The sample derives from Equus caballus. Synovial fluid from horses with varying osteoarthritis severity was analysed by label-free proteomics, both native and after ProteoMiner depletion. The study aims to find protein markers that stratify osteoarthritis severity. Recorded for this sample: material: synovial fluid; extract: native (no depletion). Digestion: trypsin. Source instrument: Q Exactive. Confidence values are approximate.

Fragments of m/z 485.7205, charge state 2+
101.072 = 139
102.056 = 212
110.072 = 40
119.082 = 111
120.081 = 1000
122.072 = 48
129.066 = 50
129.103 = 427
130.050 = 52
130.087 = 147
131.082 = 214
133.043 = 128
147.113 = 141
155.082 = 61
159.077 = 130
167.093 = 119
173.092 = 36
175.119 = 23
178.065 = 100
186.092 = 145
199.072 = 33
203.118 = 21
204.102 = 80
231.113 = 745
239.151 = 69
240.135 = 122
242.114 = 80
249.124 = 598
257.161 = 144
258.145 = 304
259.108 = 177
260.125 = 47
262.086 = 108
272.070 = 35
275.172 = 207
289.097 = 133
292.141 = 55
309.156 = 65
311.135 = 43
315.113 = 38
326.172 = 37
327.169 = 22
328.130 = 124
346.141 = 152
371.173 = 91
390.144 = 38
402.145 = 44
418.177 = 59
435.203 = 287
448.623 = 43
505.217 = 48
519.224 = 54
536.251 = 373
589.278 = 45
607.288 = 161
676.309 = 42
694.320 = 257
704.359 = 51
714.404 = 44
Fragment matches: y(1) 147.113, y(2) 275.172, y(3) 435.203, y(4) 536.251, y(5) 607.288, y(6) 694.320, y(1)-H2O 129.103, y(1)-NH3 130.087, y(2)-H2O 257.161, y(2)-NH3 258.145, y(3)-NH3 418.177, y(4)-NH3 519.224, y(5)-H2O 589.278, y(6)-H2O 676.309, b(2)-H2O 259.108, b(3)-H2O 346.141, a(1) 102.056, a(2) 249.124, internal SA-CO 131.082, internal AT-H2O 155.082, internal SA 159.077, internal AT 173.092, internal SAT-H2O 242.114, internal SAT 260.125, internal TC[+57.0215] 262.086, internal C[+57.0215]Q 289.097, internal TC[+57.0215]Q 390.144, Imm-Q 101.072, Imm-F 120.081, Imm-C(cam) 133.043
Call: EFSATC[+57.0215]QK
Probability correct: 99%
Elemental formula: C40H63N11O15S | Precursor error: +4.0 ppm | Source protein: Complement component 4 binding protein alpha (C4BPA, A0A3Q2HVB6) | Precursor neutral mass: 969.426 Da | Residues whose order the peaks leave open: E1-F2